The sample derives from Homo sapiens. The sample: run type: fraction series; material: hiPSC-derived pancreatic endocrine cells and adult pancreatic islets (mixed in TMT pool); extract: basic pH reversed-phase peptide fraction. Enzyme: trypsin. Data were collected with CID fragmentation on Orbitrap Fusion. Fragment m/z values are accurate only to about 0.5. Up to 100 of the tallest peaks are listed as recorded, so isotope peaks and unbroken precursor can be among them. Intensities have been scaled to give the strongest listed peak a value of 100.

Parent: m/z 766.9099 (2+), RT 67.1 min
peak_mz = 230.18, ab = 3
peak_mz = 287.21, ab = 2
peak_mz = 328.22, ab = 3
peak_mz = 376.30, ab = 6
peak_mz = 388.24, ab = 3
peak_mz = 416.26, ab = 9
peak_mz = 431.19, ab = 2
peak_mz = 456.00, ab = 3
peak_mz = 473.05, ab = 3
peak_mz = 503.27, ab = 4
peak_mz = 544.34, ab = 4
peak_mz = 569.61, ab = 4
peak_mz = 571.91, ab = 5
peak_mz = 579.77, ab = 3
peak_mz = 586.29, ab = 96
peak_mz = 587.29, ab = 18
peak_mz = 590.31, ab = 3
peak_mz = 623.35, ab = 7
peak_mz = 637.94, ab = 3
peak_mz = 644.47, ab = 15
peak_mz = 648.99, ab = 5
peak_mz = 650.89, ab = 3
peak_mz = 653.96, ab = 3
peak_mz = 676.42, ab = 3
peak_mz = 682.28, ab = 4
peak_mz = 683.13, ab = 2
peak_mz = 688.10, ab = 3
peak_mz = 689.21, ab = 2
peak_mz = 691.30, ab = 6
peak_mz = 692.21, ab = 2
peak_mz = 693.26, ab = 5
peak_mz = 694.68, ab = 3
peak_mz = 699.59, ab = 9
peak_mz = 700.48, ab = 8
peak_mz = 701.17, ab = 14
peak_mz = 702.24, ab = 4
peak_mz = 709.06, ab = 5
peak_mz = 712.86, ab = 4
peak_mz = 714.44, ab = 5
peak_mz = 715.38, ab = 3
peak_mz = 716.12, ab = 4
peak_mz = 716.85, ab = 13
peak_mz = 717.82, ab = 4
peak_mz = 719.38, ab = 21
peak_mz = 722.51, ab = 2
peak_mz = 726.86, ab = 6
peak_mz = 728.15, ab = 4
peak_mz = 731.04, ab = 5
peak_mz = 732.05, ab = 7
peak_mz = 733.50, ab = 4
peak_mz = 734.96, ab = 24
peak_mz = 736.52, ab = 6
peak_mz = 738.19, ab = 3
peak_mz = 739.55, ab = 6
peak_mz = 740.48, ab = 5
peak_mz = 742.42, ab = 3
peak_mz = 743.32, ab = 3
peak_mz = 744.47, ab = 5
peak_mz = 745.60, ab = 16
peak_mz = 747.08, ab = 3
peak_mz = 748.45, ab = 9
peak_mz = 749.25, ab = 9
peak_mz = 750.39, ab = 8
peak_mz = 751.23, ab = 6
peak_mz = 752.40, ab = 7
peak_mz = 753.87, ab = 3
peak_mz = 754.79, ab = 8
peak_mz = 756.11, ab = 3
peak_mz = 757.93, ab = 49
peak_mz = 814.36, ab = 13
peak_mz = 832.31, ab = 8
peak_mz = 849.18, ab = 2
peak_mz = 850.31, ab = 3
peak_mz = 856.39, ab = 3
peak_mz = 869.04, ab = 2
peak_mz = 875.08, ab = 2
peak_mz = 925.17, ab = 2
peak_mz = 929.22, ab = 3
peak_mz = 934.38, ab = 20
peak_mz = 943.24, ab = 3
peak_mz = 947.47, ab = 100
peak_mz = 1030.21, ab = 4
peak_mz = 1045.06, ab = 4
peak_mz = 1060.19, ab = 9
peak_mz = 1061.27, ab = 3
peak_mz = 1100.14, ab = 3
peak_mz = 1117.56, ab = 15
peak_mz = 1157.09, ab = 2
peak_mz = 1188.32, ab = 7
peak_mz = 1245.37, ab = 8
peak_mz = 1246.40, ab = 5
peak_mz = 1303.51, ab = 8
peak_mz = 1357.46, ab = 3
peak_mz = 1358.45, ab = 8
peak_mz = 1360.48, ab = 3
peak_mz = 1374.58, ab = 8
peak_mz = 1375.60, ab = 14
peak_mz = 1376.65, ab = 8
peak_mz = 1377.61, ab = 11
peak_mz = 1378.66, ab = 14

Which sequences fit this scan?
[TMT6plex]-GESSELDLQGIR
Match probability: 99%
Alternatives: none

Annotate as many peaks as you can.
* 947.47 = b7
* 586.29 = y5
* 757.93 = precursor-H2O++
* 719.38 = b5
* 587.29 = y5 iso1
* 1117.56 = y10
* 701.17 = y6 or b5-H2O
* 814.36 = y7
* 416.26 = b2
* 1358.45 = b11
* 832.31 = b6
* 691.30 = a5
* 503.27 = b3
* 388.24 = a2
* 328.22 = y3-NH3
* 590.31 = b4
* 287.21 = b1

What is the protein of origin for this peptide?
Protein canopy homolog 2 (CNPY2, Q9Y2B0), residues 113 to 124.